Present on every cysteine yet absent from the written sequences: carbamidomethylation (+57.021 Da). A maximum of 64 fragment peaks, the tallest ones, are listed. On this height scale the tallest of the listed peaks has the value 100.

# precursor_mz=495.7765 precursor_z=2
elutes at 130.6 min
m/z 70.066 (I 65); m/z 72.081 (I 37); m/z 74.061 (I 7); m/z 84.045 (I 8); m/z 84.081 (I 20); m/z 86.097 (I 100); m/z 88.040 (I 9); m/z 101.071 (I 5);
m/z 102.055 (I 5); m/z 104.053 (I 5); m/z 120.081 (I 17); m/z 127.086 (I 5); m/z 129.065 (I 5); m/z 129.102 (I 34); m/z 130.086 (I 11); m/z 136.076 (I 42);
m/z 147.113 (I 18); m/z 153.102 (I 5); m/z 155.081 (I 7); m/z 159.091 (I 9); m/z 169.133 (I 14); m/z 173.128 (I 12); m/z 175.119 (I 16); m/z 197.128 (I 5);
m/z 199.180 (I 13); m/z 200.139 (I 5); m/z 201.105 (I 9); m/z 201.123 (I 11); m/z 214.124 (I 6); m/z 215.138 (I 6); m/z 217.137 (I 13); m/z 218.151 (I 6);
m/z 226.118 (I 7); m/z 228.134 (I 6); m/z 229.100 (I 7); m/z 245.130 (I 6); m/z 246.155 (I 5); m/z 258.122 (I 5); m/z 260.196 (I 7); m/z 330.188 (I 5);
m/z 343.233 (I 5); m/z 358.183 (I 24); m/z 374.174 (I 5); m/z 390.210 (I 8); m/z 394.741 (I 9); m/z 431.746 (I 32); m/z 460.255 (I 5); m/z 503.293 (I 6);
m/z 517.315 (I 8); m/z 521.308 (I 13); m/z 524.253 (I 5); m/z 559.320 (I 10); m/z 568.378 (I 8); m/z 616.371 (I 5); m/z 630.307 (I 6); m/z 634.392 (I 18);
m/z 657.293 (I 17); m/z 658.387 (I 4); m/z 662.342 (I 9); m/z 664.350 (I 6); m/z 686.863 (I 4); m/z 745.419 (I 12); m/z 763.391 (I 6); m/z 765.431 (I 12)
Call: AGPMIFGVAK - 99%
Modifications: none | Chemical formula: C46H75N11O11S | Theoretical neutral mass: 989.5368 Da | Explained intensity: 59% | Bond coverage: 7 of 9 | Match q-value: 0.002 | Specificity: one end was not made by the enzyme
Assigned peaks: 70.066 P immonium; 72.081 V immonium; 84.081 K-NH3 immonium; 86.097 L/I immonium; 101.071 a2; 104.053 M immonium; 120.081 F immonium; 127.086 internal GP-CO; 129.065 b2; 129.102 y1-H2O; 130.086 y1-NH3; 147.113 y1; 155.081 internal GP; 200.139 y2-H2O; 201.105 internal PM-CO; 201.123 y2-NH3; 217.137 internal MI-CO; 218.151 y2; 226.118 b3; 228.134 internal GVA; 229.100 internal PM; 245.130 internal MI; 431.746 y8²⁺; 460.255 y9²⁺; 521.308 y5; 634.392 y6; 765.431 y7

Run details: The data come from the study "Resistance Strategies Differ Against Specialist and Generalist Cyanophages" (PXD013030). Sample details: organism: Synechococcus; treatment: uninfected. Protein cleavage by trypsin. Instrument used: Q Exactive. Fragmentation used: HCD.